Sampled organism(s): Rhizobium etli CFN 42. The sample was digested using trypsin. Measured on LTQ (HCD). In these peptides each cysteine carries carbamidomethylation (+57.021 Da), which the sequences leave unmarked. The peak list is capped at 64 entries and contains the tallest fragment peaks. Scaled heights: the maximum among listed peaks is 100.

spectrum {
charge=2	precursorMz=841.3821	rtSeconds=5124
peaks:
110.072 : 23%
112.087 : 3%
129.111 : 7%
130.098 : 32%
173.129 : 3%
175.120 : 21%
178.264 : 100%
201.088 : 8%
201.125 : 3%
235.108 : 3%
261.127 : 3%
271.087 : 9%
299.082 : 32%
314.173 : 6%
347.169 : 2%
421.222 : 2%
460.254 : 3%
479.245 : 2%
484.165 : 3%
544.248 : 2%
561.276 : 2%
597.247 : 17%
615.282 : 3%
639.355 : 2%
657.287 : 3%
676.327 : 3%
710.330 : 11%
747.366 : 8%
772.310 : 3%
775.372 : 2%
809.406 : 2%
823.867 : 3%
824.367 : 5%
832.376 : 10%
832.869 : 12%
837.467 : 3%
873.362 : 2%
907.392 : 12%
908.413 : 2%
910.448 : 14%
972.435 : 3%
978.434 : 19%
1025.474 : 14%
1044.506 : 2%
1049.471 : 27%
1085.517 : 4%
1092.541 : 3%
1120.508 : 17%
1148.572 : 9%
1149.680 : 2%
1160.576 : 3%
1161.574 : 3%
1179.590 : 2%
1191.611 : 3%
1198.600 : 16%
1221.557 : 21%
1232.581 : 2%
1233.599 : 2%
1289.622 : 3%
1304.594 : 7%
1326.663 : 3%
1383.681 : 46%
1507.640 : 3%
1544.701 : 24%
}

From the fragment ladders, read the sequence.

The precursor is at m/z 841.3821, its charge is 2+, and its neutral mass is 1680.750 Da.

Take water plus a proton (19.018) as the start and read the y series from the C-terminus:
y1 175.120: +156.102 = R
y3 347.169: +172.049 = tentatively D + G, order unknown
y4 460.254: +113.085 = L/I
y6 676.327: +216.073 = tentatively D + T, or E + S, order unknown
y7 747.366: +71.039 = A
y8 907.392: +160.026 = C(+57.02)
y9 978.434: +71.042 = A
y10 1049.471: +71.037 = A
y11 1120.508: +71.037 = A
y12 1221.557: +101.049 = T
Last y ion to MH+: 460.20 = unidentified residues

Stepping through the b ions from the N-terminus, beginning from a proton (1.007):
b2 201.088: +200.081 = tentatively A + E, order unknown
b3 314.173: +113.085 = L/I
b ion 775.372: +461.199 = unidentified residues
b ion 1507.640: +732.268 = unidentified residues
Taking water and the last b ion from MH+ leaves 156.11 = R

Joining the ladders at b 314.173 and y 1221.557: 147.03 = M(+15.99)

What the steps support is <gap 200.081>LM[+15.9949]TAAACA<gap 216.073>L<gap 172.049>R; they leave the rest open. Mass does not tell L from I, so L stands for either.

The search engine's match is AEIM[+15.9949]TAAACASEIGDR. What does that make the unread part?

200.081: AE, 200.080 by calculation
216.073: SE, 216.075 by calculation
172.049: GD, 172.048 by calculation
Peptide mass: 1680.745 Da (calculated).

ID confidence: secure
Peak annotations: 112.087: immonium R-NH3, 175.120: y1, 201.088: b2, 314.173: b3, 347.169: y3, 460.254: y4, 544.248: b5-H2O, 615.282: b6-H2O, 676.327: y6, 747.366: y7, 775.372: b8, 832.376: precursor-H2O(2+), 832.869: precursor-NH3(2+), 907.392: y8, 978.434: y9, 1049.471: y10, 1120.508: y11, 1221.557: y12, 1304.594: y13-CH4SO, 1507.640: b15